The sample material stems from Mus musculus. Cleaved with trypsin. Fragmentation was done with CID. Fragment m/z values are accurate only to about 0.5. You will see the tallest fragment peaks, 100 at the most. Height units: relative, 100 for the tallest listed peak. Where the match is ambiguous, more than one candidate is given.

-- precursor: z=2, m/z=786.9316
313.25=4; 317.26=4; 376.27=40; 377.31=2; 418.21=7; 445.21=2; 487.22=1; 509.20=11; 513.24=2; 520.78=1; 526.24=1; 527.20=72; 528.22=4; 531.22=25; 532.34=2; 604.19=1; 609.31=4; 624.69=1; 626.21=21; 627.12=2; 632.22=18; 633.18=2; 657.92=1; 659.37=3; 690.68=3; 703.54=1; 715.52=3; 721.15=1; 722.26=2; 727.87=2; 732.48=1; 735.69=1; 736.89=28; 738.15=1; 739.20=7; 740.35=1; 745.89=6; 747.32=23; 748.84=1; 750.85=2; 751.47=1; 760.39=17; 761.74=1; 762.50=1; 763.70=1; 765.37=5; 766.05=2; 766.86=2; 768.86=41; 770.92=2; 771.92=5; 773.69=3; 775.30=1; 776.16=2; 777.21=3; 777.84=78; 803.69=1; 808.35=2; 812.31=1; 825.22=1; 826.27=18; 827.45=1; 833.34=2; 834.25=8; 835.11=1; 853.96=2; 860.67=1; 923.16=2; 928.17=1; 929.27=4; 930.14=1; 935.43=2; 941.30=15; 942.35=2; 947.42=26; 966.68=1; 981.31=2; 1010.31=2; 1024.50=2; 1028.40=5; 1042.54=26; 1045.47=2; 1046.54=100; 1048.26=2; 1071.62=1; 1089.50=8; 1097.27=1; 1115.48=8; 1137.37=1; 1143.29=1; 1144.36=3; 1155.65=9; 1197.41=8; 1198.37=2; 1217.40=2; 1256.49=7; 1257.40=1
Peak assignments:
- y1, 376.27
- y2, 527.20
- y3, 626.21
- y4, 739.20
- y5, 826.27
- y6, 941.30
- y7, 1042.54
- y8, 1155.65
- y9, 1256.49
- b1, 317.26
- b2, 418.21
- b3, 531.22
- b4, 632.22
- b5, 747.32
- b6, 834.25
- b7, 947.42
- b8, 1046.54
- b9, 1197.41
- y2-H2O, 509.20
- y3-NH3, 609.31
- y5-H2O, 808.35
- b7-H2O, 929.27
- b8-H2O, 1028.40
- parent-H2O++, 777.84
- y1 isotope, 377.31
- y2 isotope, 528.22
- b3 isotope, 532.34
- y3 isotope, 627.12
- b4 isotope, 633.18
- y4 isotope, 740.35
- y5 isotope, 827.45
- b6 isotope, 835.11
- b7-H2O isotope, 930.14
- y6 isotope, 942.35
- b9 isotope, 1198.37
- y9 isotope, 1257.40
Hits:
1) [TMT6plex]-STLTDSLVC[Trioxidation]K[TMT6plex] | 90%
Modified residues: a TMT 6/10/11-plex tag on the N-terminus, trioxidation on C9 and a TMT 6/10/11-plex tag on K10
Elemental formula: C60[13C]8H119N13[15N]2O24S
Precursor mass error: +0.3 ppm
Backbone bonds with an ion: 9 of 9
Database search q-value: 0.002
From protein: Elongation factor 2 (Eef2, P58252)
Position in protein: 33-42